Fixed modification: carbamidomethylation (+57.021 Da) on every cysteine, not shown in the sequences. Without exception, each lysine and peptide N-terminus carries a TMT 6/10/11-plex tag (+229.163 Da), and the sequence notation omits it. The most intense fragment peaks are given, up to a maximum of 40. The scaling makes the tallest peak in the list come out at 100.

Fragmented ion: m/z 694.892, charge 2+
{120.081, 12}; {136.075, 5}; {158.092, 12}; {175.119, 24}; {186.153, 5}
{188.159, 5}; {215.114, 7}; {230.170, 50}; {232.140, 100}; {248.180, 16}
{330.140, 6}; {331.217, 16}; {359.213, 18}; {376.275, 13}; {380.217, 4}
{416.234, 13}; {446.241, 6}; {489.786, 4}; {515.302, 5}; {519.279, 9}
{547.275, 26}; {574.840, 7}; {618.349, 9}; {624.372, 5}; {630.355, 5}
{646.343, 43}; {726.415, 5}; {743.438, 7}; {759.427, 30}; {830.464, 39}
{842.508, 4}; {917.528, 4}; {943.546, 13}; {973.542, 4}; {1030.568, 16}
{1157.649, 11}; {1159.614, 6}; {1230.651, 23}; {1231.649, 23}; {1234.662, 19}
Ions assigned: {"y1 +R": 175.119, "y2 +G": 232.140, "y6": 630.355, "y7 +I": 743.438, "y8 +V": 842.508, "y9 +M": 973.542, "y10 +G": 1030.568, "b1 +E": 359.213, "b2 +G": 416.234, "b3 +M": 547.275, "b4 +V": 646.343, "b5 +I": 759.427, "b6 +A": 830.464, "b7 +L": 943.546, "b9 +VD": 1157.649, "y1-NH3": 158.092, "y2-NH3": 215.114, "y3-NH3": 330.140, "y7-NH3": 726.415, "a1": 331.217, "a3": 519.279, "a4": 618.349, "tag ion": 230.170}
Interpretation: EGMVIALVDGR (99%)
Molecular formula: C57[13C]4H106N15[15N]O18S
Intensity explained: 74%
Bond coverage: 9 of 10
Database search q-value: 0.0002
Protein: Prolyl endopeptidase FAP (FAP, Q12884)
Location: 565-575
Species: Homo sapiens
Order not shown by the fragments: V8-D9

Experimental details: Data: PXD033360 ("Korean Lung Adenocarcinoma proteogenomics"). The sample is from Homo sapiens. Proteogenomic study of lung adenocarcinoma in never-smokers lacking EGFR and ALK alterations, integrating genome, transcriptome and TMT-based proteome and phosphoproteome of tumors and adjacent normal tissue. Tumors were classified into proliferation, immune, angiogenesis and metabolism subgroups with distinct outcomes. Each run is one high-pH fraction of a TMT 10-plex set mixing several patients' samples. Sample details: material: lung tissue; clinical group: never-smoker lung adenocarcinoma without EGFR or ALK alteration; extract: tryptic peptides, high-pH reversed-phase fraction, global proteome; fraction: 19. Proteolysis was carried out with trypsin. The instrument in this experiment was Q Exactive; ions were fragmented by HCD.